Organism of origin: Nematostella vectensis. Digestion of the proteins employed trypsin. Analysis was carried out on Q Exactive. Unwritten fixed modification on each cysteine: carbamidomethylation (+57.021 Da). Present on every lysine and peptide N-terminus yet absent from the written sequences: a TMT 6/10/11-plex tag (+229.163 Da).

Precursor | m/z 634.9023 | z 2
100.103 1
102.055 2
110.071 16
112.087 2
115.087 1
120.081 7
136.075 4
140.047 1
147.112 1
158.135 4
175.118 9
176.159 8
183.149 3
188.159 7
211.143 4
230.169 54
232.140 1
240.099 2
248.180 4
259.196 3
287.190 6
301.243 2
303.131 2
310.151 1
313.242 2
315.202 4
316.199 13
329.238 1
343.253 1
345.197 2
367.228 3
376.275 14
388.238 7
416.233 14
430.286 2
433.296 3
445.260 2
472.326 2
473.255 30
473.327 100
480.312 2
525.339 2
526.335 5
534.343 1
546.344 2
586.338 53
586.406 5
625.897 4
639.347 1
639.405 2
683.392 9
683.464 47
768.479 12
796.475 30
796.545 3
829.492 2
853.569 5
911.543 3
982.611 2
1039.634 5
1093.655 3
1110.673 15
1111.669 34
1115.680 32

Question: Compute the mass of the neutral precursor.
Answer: The m/z less the proton mass (1.00728), all multiplied by 2, is 1267.790 Da.

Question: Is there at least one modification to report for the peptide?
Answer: None.

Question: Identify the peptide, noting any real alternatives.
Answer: GEGLPLPK (0.99)

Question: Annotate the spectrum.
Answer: imm. E (102.055); internal LP-CO (183.149); internal LP (211.143); cleaved tag (230.169); a1 (259.196); b1 (287.190); y1 (376.275); a2 (388.238); b2 (416.233); a3 (445.260); b3 (473.255); y2 (473.327); b4 (586.338); y3 (586.406); precursor-H2O²⁺ (625.897); b5 (683.392); y4 (683.464); a6 (768.479); b6 (796.475); y5 (796.545); y6 (853.569); y7 (982.611)